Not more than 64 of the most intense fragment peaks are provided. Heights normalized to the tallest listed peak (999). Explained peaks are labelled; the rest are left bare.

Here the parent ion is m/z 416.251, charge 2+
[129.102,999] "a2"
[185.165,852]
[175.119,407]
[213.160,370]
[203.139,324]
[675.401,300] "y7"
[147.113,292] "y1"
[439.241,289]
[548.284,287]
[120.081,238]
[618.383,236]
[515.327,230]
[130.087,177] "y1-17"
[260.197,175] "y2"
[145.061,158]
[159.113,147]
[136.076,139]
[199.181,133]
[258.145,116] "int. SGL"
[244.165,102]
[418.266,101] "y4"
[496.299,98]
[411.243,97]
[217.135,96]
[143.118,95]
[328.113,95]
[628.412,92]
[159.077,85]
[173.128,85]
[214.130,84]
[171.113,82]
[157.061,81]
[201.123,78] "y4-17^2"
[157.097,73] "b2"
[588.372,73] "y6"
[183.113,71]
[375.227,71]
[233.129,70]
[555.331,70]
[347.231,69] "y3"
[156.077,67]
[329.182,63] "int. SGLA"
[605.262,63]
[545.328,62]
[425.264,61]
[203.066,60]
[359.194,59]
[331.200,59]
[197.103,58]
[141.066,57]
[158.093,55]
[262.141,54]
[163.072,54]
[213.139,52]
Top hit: GVSGLASIK
Posterior probability: 99%
Mods: none
Elemental formula: C36H66N10O12
Bonds covered: 6 of 8
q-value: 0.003
Measured neutral mass: 830.487 Da

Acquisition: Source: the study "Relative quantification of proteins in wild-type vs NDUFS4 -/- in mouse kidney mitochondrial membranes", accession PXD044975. Sample species: Mus musculus. Recorded for this sample: material: kidney mitochondrial membranes; genotype: wild type; health: healthy; time: age 4-5 weeks. The protein sample was treated with trypsin for digestion. The spectra come from Q Exactive HF, and fragmentation was by HCD.